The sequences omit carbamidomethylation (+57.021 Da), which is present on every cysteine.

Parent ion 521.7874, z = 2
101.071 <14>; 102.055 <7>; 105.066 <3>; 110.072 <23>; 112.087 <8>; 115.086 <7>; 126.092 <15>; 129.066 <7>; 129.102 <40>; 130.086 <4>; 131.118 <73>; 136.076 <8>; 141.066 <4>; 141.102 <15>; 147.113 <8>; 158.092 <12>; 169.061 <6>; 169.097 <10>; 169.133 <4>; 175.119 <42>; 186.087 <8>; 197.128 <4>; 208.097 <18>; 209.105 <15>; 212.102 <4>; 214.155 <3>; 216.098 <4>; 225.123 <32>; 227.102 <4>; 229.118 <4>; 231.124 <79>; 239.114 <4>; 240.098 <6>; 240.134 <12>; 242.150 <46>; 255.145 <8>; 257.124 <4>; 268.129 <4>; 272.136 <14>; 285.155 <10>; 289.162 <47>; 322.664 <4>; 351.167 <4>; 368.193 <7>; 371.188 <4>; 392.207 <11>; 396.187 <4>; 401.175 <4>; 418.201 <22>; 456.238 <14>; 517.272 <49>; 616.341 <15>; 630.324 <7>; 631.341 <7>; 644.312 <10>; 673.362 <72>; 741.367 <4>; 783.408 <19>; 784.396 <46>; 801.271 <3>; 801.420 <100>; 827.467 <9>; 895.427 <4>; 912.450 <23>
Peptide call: LQQGVVENR
Probability: 99%
Mods: none
Chemical formula: C43H75N15O15
Intensity explained: 58%
From protein: Rho-GTPase-activating protein 8 (NCU09537, Q7S2C4)
Position in protein: 24-32
Organism: Neurospora crassa
Observed mass: 1041.560 Da
Residues the ladder does not order: L1-Q2
Peak identities: 101.07 imm Q; 102.06 imm E; 112.09 imm R-NH3; 158.09 y1-NH3; 175.12 y1; 186.09 internal-QG; 214.16 a2; 225.12 b2-NH3; 229.12 internal-VE; 242.15 b2; 257.12 internal-QQ; 272.14 y2-NH3; 285.16 internal-QGV; 289.16 y2; 392.21 y7-H2O²⁺; 401.18 y3-NH3; 418.20 y3; 456.24 y8-H2O²⁺; 517.27 y4; 616.34 y5; 673.36 y6; 783.41 y7-H2O; 784.40 y7-NH3; 801.42 y7; 912.45 y8-NH3

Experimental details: Taxon: Neurospora crassa. Sample conditions: strain: FGSC 2489; genotype: wild type; medium: Vogel's salts, pre-grown on 2% sucrose; treatment: glucomannodextrins; dose: 2 mM; time: 2 minute. Enzyme: trypsin. Spectra were acquired on Q Exactive.